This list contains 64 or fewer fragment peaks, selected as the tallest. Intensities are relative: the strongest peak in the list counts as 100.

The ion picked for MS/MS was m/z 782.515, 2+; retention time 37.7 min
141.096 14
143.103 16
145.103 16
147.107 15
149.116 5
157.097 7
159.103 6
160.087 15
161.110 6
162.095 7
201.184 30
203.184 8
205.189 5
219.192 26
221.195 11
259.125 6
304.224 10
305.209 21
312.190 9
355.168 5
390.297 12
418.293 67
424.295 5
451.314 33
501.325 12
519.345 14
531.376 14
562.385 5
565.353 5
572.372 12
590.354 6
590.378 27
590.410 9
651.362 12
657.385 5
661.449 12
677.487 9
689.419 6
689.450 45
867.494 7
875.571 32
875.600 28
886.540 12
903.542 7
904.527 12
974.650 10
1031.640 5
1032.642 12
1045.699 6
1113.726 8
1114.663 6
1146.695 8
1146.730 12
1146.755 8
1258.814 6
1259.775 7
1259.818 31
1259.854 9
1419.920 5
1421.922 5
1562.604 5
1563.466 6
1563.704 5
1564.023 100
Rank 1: (itraq8)-ITAVPTLLK(itraq8)
Estimated confidence: 0.99
Molecular formula: C59[13C]14H130N16[15N]2O18 | Calculated monoisotopic mass: 1563.0221 Da | Explained intensity: 46% | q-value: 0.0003 | Species: Mus musculus | Order not fixed by the main ion series: P5-T6
Interpreted peaks: 312.190 internal PTL; 390.297 a1+; 418.293 b1+; 451.314 y1+; 501.325 b2-H2O+; 519.345 b2+; 562.385 a3+; 565.353 y8-NH3++; 572.372 b3-H2O+; 590.378 b3+; 677.487 y3+; 689.450 b4+; 875.600 y5+; 974.650 y6+; 1045.699 y7+; 1113.726 b8+; 1146.730 y8+; 1564.023 precursor+

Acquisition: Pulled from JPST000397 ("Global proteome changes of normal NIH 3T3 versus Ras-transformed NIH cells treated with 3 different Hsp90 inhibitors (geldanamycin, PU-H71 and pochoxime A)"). Sample from Mus musculus. Cell pellets after 24 h inhibitor or DMSO treatment; tryptic digestion, iTRAQ 8-plex labelling, peptide fractionation, LC-MS/MS on TripleTOF 5600, quantification with ProteinPilot. Sample details: material: cultured fibroblast cells; time: 24 h treatment; medium: DMEM with 10% fetal bovine serum; mixed in run: normal NIH-3T3 and Ras-transformed NIH-3T3 cells treated with vehicle (DMSO), geldanamycin, PU-H71 or pochoxime A. The protease here was trypsin. Tandem mass spectra were obtained on TripleTOF 5600.